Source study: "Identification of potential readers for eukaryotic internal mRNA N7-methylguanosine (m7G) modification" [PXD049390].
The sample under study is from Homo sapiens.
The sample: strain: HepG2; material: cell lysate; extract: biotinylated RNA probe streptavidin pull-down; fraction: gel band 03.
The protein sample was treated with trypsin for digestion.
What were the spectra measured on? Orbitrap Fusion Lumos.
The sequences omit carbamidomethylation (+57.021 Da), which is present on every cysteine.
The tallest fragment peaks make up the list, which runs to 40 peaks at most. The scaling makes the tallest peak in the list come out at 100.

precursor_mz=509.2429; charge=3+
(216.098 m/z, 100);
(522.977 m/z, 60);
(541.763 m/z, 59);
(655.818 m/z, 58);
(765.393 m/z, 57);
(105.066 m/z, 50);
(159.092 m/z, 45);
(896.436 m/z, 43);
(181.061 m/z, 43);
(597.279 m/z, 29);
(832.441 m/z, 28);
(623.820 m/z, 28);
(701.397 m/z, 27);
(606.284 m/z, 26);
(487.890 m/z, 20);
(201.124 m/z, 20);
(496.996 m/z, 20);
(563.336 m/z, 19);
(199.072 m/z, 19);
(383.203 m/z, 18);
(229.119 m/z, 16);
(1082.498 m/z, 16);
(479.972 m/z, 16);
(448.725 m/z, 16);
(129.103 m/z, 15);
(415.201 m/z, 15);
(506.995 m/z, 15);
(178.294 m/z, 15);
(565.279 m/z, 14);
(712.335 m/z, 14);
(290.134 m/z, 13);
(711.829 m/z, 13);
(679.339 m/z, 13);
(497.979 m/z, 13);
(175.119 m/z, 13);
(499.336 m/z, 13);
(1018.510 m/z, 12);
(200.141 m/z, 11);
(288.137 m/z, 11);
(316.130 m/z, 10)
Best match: SQVEWMSDKLM[Oxidation]R, probability 0.99
Formula: C64H104N18O21S2
Mass error: +0.3 ppm
Matched intensity: 64%
Bond coverage: 7 of 11
Protein's organism: Homo sapiens
Stretches of unproven order: S1-Q2, S7-D8, K9-M11
Peak assignments: 159.09 immonium W; 175.12 y1; 199.07 b2-NH3; 201.12 int. VE-CO; 216.10 b2; 229.12 int. VE; 288.14 int. EW-CO; 316.13 int. EW; 383.20 y6 2+; 415.20 int. VEW; 448.73 y7 2+; 499.34 y4-CH4SO; 541.76 y8 2+; 563.34 y4; 597.28 y9-H2O 2+; 606.28 y9 2+; 623.82 y10-CH4SO 2+; 655.82 y10 2+; 701.40 y6-CH4SO; 765.39 y6; 832.44 y7-CH4SO; 896.44 y7